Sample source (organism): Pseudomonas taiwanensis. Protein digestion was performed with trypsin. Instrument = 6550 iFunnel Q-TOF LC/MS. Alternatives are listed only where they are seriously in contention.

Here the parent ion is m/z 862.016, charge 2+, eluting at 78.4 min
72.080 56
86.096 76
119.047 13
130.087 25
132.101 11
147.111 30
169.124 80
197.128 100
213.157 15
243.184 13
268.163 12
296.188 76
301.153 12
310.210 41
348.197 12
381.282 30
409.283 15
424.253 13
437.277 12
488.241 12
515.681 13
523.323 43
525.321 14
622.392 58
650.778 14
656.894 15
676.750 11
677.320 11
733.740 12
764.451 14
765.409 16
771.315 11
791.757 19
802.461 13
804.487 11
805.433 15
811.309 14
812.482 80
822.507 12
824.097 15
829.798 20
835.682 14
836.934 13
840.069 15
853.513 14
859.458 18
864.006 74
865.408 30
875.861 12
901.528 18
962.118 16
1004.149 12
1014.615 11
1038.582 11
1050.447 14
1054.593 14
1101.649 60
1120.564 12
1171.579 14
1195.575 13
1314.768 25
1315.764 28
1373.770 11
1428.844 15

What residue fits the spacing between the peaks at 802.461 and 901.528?
For a gap of 99.067, the match is valine (V), with residue mass 99.068.

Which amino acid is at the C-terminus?
Lysine, i.e. K.

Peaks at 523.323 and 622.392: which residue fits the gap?
That is a gap of 99.069, so it matches valine (V) (residue mass 99.068).

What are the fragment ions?
m/z 72.080: immonium V
m/z 86.096: immonium L/I
m/z 130.087: y1-NH3+
m/z 147.111: y1+
m/z 197.128: b2+
m/z 213.157: int. VI
m/z 310.210: int. PVI
m/z 381.282: a4+
m/z 409.283: b4+
m/z 424.253: int. PVIN
m/z 523.323: b5+
m/z 622.392: b6+
m/z 802.461: y7+
m/z 804.487: b8-H2O+
m/z 812.482: y15++
m/z 822.507: b8+
m/z 853.513: p-NH3++
m/z 901.528: y8+
m/z 1014.615: y9+
m/z 1101.649: y10+
m/z 1314.768: y12+
m/z 1315.764: y12+ isotope

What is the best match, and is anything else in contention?
1. VPVINVSLVDLTVNLK | 98%

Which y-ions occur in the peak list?
y1, y7, y8, y9, y10, y12 and y15.

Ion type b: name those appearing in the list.
b2, b4, b5, b6 and b8.

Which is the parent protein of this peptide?
Glyceraldehyde-3-phosphate dehydrogenase (gap, A0ABR6V6I8), residues 236 to 251.